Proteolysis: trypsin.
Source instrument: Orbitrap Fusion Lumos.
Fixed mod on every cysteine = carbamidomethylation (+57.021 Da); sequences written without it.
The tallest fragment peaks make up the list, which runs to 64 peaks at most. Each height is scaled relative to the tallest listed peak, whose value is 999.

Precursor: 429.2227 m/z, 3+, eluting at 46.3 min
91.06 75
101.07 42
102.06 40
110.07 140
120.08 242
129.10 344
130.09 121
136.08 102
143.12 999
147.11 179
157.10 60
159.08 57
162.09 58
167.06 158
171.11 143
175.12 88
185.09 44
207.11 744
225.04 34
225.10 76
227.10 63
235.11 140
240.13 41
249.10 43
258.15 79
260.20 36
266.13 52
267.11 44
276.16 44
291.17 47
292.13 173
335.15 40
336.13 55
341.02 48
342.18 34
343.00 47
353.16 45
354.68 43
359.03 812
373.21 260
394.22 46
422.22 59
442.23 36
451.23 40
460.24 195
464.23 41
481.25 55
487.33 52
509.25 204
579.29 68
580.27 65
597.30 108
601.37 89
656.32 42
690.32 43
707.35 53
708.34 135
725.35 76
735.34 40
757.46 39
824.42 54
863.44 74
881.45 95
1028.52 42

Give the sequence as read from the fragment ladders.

Precursor m/z 429.2227 at 3+ works out to 1284.646 Da neutral mass.

The y series goes from the C-terminus, and its starting value is water plus a proton (19.018):
y1 147.11: +128.09 = K
y2 276.16: +129.05 = E
y3 373.21: +97.05 = P
y4 460.24: +87.03 = S
y5 597.30: +137.06 = H
y6 725.35: +128.05 = Q
y7 824.42: +99.07 = V
y8 881.45: +57.03 = G
y9 1028.52: +147.07 = F
The gap from the last y ion to the whole peptide (MH+) is 257.13, which corresponds to maybe A + W, or E + K, or R + T; order not shown

b ladder (N-terminus first), start = proton (1.007):
b2 171.11: +170.10 = maybe A + V, or G + L/I; order not shown
b3 258.15: +87.04 = S

Reading, N- to C-terminus: [170.10]SFGVQHSPEK (unresolved stretches are given as masses).

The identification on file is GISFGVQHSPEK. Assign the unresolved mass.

170.10 Da is GI, whose residues add up to 170.106.
Peptide mass: 1284.646 Da (calculated).

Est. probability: 99%
Annotated peaks: {"immonium Q": 101.07, "immonium E": 102.06, "immonium H": 110.07, "immonium F": 120.08, "y1-H2O": 129.10, "y1-NH3": 130.09, "a2": 143.12, "y1": 147.11, "int(GV)": 157.10, "b2": 171.11, "int(SP)": 185.09, "int(SF-CO)": 207.11, "int(HS)": 225.10, "int(PE)": 227.10, "int(SF)": 235.11, "b3-H2O": 240.13, "b3": 258.15, "int(QH)": 266.13, "y2": 276.16, "int(SFG)": 292.13, "int(QHS-H2O)": 335.15, "int(QHS)": 353.16, "y3": 373.21, "int(GVQH)": 422.22, "y4-H2O": 442.23, "y4": 460.24, "y5-H2O": 579.29, "y5-NH3": 580.27, "y5": 597.30, "y6-H2O": 707.35, "y6-NH3": 708.34, "y6": 725.35, "y7": 824.42, "y8-H2O": 863.44, "y8": 881.45, "y9": 1028.52}